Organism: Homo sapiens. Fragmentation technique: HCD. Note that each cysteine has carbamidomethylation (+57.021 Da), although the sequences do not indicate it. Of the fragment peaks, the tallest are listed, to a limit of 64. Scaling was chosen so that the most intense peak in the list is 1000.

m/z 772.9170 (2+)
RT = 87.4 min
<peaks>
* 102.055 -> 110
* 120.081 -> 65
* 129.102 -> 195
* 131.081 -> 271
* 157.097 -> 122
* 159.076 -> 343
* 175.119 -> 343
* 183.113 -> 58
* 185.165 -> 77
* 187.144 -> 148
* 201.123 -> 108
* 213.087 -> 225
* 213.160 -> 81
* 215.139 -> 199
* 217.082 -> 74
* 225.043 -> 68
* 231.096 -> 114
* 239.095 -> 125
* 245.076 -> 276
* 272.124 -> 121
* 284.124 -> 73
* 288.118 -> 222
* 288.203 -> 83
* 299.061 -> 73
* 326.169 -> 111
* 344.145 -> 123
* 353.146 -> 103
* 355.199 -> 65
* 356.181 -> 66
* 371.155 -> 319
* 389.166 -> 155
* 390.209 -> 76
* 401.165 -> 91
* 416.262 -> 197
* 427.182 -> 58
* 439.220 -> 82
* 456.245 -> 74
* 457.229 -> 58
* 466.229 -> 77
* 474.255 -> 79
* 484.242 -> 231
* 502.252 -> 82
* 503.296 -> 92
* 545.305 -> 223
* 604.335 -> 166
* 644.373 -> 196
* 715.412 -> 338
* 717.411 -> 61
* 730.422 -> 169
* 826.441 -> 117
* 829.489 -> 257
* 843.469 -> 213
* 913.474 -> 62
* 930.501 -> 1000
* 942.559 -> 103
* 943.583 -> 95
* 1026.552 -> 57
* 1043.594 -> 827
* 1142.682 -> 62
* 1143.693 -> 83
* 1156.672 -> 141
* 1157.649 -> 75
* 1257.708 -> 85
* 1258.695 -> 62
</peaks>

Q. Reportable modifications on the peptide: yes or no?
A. No, nothing to report.

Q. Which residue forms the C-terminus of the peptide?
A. Arginine, written R.

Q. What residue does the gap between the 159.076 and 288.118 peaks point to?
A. Between the peaks lies a gap of 129.042, matching glutamate (E), for which the residue mass is 129.043.

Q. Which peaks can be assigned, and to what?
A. Imm-E (102.055), a2 (131.081), b2 (159.076), y1 (175.119), int LS-H2O (183.113), int TL-CO (187.144), int LS (201.123), int ET-H2O (213.087), int TL (215.139), int ET (231.096), b3 (288.118), y2 (288.203), b4-H2O (371.155), b4 (389.166), y3 (416.262), a5 (474.255), b5-H2O (484.242), b5 (502.252), y4 (545.305), y5 (644.373), y6 (715.412), y7-NH3 (826.441), y7 (843.469), y8-NH3 (913.474), y8 (930.501), y9-NH3 (1026.552), y9 (1043.594), y10 (1156.672), y11 (1257.708)

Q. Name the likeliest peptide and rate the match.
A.
1) SAETLLSQAVEQLR [very strong]

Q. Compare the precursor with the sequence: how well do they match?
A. A theoretical m/z of 772.9176 puts the error at -0.7 ppm.

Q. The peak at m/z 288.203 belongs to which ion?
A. m/z 288.203 is due to y2, that is, the last 2 residues (LR), charge 1+.